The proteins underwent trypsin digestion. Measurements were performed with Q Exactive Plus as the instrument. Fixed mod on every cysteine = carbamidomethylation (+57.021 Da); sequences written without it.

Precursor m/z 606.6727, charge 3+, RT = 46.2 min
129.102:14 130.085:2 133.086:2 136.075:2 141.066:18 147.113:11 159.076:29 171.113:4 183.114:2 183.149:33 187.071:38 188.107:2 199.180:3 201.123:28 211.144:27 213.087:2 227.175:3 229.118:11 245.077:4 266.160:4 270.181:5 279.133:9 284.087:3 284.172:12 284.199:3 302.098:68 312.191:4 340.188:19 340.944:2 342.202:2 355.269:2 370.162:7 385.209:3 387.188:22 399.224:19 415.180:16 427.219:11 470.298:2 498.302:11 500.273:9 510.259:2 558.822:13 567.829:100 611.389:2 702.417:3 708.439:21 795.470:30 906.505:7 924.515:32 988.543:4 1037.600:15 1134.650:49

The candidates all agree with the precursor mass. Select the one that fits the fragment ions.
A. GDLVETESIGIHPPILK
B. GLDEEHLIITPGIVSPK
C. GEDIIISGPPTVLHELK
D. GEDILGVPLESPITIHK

Option D. b and y ions matched: 3 for A, 4 for B, 5 for C and 14 for D.

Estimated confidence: very strong
Fragment ions: y1 = 147.113 | y2 = 284.172 | y4 = 498.302 | y5 = 611.389 | y6 = 708.439 | y7 = 795.470 | y8 = 924.515 | y9 = 1037.600 | y10 = 1134.650 | y10^2 = 567.829 | y13^2 = 702.417 | b2 = 187.071 | b3 = 302.098 | b4 = 415.180 | y1-H2O = 129.102 | y1-NH3 = 130.085 | y2-H2O = 266.160 | y8-H2O = 906.505 | y10-H2O^2 = 558.822 | b3-H2O = 284.087 | b5-H2O = 510.259 | a2 = 159.076 | a4 = 387.188 | int. LG = 171.113 | int. PL-CO = 183.149 | int. IL-CO = 199.180 | int. DI-CO = 201.123 | int. PL = 211.144 | int. IL = 227.175 | int. DI = 229.118 | int. ED = 245.077 | int. LGV = 270.181 | int. PIT = 312.191 | int. PLE = 340.188 | int. DIL = 342.202 | int. DILG = 399.224 | int. PLES = 427.219